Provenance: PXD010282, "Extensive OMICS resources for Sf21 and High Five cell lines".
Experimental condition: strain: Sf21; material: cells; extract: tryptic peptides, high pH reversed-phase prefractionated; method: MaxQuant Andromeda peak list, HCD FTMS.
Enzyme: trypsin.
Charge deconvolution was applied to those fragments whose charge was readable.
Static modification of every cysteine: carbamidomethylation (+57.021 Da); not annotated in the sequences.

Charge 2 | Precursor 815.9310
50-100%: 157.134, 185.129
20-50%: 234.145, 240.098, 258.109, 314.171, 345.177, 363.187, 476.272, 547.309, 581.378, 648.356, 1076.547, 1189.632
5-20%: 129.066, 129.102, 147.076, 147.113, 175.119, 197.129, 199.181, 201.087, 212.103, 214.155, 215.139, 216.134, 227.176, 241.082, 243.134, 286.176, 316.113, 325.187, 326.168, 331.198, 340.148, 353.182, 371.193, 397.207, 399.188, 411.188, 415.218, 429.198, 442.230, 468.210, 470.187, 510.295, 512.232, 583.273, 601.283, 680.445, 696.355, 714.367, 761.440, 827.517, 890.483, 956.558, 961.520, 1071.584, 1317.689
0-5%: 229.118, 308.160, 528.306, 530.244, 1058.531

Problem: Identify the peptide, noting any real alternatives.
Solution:
1. AIEQIDAELTAIESK (confidence 99%)

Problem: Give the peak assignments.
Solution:
129.102	y1-18
147.113	y1
157.134	a2
185.129	b2
197.129	int. LT-18
201.087	int. AE
215.139	int. LT
216.134	y2-18
229.118	int. ID
234.145	y2
240.098	int. EQ-18
243.134	int. IE
258.109	int. EQ
286.176	a3
314.171	b3
316.113	int. DAE
345.177	y3-18
353.182	int. IEQ-18
363.187	y3
371.193	int. IEQ
415.218	int. AELT
429.198	int. IDAE
442.230	b4
476.272	y4
547.309	y5
648.356	y6
761.440	y7
890.483	y8
961.520	y9
1058.531	y10-18
1076.547	y10
1189.632	y11
1317.689	y12

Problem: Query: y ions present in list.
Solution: y1, y2, y3, y4, y5, y6, y7, y8, y9, y10, y11 and y12.